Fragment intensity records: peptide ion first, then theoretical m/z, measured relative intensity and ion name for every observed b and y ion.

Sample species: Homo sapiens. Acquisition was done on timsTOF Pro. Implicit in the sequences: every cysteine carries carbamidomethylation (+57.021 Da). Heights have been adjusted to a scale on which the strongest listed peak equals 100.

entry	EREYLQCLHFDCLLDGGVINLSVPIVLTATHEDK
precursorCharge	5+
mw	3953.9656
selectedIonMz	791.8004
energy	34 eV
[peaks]
391.1823  40 y3+
563.8088  38 y10++
612.3351  66 y11++
629.2889  38 y5+
661.8694  100 y12++
705.3854  56 y13++
801.3737  5 y7+
818.9489  51 y15++
826.3532  48 b12++
882.8953  29 b13++
914.4578  45 y8+
939.4373  47 b14++
982.0466  63 y19++
996.9507  39 b15++
1013.5262  27 y9+
1025.4615  24 b16++
1039.5601  38 y20++
1053.9722  15 b17++
1092.5143  26 b8+
1103.5065  23 b18++
1126.6102  22 y10+
1223.6631  13 y11+
$$$$

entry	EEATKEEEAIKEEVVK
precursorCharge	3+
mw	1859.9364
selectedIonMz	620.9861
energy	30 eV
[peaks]
345.2496  81 y3+
366.2185  92 y6++
422.7606  74 y7++
473.7036  70 b8++
474.2922  65 y4+
522.8004  64 y9++
587.3217  72 y10++
603.3348  53 y5+
715.8905  100 y12++
731.4298  61 y6+
766.4143  48 y13++
801.9329  82 y14++
817.3574  80 b7+
844.5139  63 y7+
915.5510  21 y8+
1130.5211  50 b10+
1302.6787  34 y11+
$$$$

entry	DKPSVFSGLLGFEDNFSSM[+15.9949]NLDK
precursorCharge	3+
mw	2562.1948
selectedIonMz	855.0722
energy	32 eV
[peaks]
428.2140  67 b4+
466.2478  100 b9++
489.2667  66 y4+
636.3021  47 y5+
723.3342  62 y6+
731.8114  15 y12++
803.8910  78 b15++
810.3662  60 y7+
877.4252  98 b16++
901.9169  67 y16++
931.4883  74 b9+
957.4346  31 y8+
964.4573  60 b18++
1151.5385  30 b21++
1186.5045  48 y10+
1315.5471  37 y11+
$$$$

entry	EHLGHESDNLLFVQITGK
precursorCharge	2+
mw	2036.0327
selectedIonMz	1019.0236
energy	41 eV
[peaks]
305.1819  15 y3+
380.1928  26 b3+
418.2660  55 y4+
437.2143  100 b4+
546.3246  45 y5+
574.2732  61 b5+
645.3930  34 y6+
792.4614  51 y7+
1132.6725  55 y10+
$$$$

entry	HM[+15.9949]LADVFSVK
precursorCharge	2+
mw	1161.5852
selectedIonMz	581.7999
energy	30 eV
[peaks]
285.1016  33 b2+
333.2133  66 y3+
480.2816  34 y4+
584.2497  28 b5+
683.3181  59 b6+
694.3770  51 y6+
765.4141  31 y7+
830.3865  52 b7+
878.4982  100 y8+
917.4186  49 b8+
1025.5336  35 y9+
$$$$

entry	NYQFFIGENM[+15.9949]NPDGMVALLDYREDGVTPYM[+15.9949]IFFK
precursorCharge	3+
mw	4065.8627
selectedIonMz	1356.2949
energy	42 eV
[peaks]
406.1721  59 b3+
441.2496  100 y3+
700.3090  71 b5+
813.3930  25 b6+
870.4145  49 b7+
961.4852  45 y7+
$$$$

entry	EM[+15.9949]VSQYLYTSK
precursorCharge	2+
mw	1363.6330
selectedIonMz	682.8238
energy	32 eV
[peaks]
277.0853  79 b2+
335.1925  100 y3+
376.1537  86 b3+
463.1857  72 b4+
498.2558  52 y4+
611.3399  80 y5+
774.4033  57 y6+
902.4618  68 y7+
989.4938  10 y8+
1088.5623  79 y9+
$$$$

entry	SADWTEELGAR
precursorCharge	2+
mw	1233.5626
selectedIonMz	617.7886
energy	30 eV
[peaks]
274.1034  49 b3+
545.3042  100 y5+
561.2303  22 b5+
690.2729  18 b6+
775.3945  31 y7+
$$$$

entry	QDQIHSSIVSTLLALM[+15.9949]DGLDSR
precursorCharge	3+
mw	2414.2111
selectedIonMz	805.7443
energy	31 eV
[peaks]
262.1510  89 y2+
355.1668  100 b6++
461.7186  68 y8++
497.2371  68 y9++
504.7591  93 b9++
547.2834  66 y5+
548.2751  66 b10++
598.7990  66 b11++
655.3409  66 b12++
662.3104  32 y6+
704.3610  80 y13++
747.4016  53 b14++
809.3458  33 y7+
922.4299  43 y8+
965.9988  59 y18++
993.4670  78 y9+
1008.5109  6 b9+
1022.5408  64 y19++
$$$$